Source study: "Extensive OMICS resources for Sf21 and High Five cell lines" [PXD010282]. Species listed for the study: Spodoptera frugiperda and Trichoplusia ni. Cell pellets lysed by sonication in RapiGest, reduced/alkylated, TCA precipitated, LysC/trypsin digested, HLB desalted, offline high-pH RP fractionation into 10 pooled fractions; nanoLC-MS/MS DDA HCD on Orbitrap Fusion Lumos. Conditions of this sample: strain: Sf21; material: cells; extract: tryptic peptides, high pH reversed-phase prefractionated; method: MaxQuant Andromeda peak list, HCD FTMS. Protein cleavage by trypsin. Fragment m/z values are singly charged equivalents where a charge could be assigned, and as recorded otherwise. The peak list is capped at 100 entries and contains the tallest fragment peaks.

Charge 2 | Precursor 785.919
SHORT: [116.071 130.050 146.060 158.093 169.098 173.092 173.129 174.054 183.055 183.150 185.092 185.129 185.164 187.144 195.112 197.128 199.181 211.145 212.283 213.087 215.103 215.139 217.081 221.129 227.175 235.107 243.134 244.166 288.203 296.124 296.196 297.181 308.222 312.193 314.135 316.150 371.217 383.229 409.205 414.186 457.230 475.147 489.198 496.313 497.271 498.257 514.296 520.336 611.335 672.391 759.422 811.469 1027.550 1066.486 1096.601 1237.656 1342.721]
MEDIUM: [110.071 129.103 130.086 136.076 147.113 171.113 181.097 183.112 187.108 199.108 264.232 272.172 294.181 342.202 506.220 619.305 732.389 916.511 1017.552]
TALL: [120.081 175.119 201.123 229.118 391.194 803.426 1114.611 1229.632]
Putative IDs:
  N(+0.98)LIDPTLALLDSER | 98%
Modified residues: deamidation on N1; Chemical formula: C68H115N17O25; Intensity explained: 75%; Bond coverage: 11 of 13
Interpreted peaks: 158.093: y1-NH3; 171.113: int. PT-CO; 175.119: y1; 181.097: int. PT-H2O; 185.092: int. DP-CO; 185.129: int. LA; 187.144: int. TL-CO; 197.128: int. TL-H2O; 199.108: int. PT; 199.181: int. LI-CO; 201.123: a2; 213.087: int. DP; 215.139: int. TL; 217.081: int. SE; 227.175: int. LI; 229.118: b2; 294.181: int. PTL-H2O; 296.124: int. DPT-H2O; 312.193: int. PTL; 314.135: int. DPT; 316.150: int. LDS; 342.202: b3; 383.229: int. PTLA; 391.194: y3; 457.230: b4; 489.198: y4-NH3; 496.313: int. PTLAL; 506.220: y4; 619.305: y5; 732.389: y6; 803.426: y7; 916.511: y8; 1017.552: y9; 1096.601: y10-H2O; 1114.611: y10; 1229.632: y11; 1342.721: y12